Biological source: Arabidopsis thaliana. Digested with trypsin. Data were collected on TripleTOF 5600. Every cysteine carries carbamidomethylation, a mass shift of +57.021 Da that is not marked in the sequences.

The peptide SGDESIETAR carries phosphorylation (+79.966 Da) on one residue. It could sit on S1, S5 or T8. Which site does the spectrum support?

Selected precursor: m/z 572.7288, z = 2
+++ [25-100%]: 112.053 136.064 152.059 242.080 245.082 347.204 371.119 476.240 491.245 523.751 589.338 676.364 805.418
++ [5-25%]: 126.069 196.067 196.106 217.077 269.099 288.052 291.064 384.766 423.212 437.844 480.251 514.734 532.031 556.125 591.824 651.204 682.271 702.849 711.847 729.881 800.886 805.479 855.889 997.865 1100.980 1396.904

S1 carries the modification: S[+79.9663]GDESIETAR. Modification at S1 explains y6 at 676.364 and y7 at 805.418; modification at S5 does not. A modification at S1 accounts for y4 at 476.240, y6 at 676.364 and y7 at 805.418, whereas one at T8 does not.

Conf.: very strong
Peak labels:
  805.418 y7
  676.364 y6
  242.080 b3-98
  476.240 y4
  347.204 y3
  523.751 precursor-98^2
  589.338 y5
  371.119 b4-98
  556.125 b5
  651.204 b6-18